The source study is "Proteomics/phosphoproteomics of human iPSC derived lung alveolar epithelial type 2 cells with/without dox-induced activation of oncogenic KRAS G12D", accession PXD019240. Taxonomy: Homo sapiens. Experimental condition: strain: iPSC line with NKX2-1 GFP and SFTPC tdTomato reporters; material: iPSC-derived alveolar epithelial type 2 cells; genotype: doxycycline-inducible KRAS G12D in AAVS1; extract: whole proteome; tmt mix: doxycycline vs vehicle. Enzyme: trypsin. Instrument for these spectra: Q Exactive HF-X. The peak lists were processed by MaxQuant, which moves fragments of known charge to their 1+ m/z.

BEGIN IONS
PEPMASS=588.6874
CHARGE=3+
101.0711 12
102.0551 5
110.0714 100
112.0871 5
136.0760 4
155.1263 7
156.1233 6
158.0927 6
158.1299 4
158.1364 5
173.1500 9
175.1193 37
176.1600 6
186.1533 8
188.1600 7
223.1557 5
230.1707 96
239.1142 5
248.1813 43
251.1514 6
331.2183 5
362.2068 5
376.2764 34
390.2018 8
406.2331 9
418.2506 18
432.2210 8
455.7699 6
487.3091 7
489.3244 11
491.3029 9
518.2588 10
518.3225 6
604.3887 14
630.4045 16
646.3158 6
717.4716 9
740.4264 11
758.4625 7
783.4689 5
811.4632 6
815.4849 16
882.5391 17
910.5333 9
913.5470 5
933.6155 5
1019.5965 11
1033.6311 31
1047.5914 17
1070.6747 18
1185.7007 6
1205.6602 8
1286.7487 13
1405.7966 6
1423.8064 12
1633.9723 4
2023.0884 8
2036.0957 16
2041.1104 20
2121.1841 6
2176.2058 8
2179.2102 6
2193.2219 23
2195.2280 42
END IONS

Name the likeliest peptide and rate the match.
#1 [+229.1629]-RQPEAVHLLDK[+229.1629], probability 99%

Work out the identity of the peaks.
  101.0711 imm Q
  102.0551 imm E
  110.0714 imm H
  112.0871 imm R-NH3
  230.1707 intact tag
  362.2068 b4-NH3^2+
  376.2764 y1
  406.2331 b5^2+
  455.7699 b6^2+
  491.3029 y2
  604.3887 y3
  717.4716 y4
  740.4264 b4
  783.4689 a5
  811.4632 b5
  882.5391 a6
  910.5333 b6
  1019.5965 a7
  1047.5914 b7

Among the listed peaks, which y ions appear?
y1, y2, y3 and y4.

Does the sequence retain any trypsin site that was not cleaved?
1: after R1.

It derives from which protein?
Nuclear pore complex protein Nup205 (NUP205, Q92621), residues 31 to 41.

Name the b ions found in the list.
b4, b5, b6 and b7.